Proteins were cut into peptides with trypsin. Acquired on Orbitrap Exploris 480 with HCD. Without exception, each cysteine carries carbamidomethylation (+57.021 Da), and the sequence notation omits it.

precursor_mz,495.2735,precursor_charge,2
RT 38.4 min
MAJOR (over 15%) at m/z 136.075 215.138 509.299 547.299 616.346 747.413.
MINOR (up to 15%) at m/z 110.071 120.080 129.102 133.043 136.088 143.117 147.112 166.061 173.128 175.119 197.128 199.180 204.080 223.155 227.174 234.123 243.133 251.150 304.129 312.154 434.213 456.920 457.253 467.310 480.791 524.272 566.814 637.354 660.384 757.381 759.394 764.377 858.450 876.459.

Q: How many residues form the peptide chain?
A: The peptide is 8 residues long.

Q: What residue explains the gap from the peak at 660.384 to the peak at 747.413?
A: The spacing comes out at 87.029. That corresponds to serine (S), residue mass 87.032.

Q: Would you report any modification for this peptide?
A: No reportable modification.

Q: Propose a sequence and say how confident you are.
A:
1. LESLLMQR [very high]

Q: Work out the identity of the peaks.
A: 175.119 [y1+] | 215.138 [a2+] | 243.133 [b2+] | 312.154 [b3-H2O+] | 434.213 [y3+] | 547.299 [y4+] | 660.384 [y5+] | 747.413 [y6+] | 858.450 [y7-H2O+] | 876.459 [y7+]

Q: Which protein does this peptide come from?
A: Rho family-interacting cell polarization regulator 1 (RIPOR1, Q6ZS17), residues 825 to 832.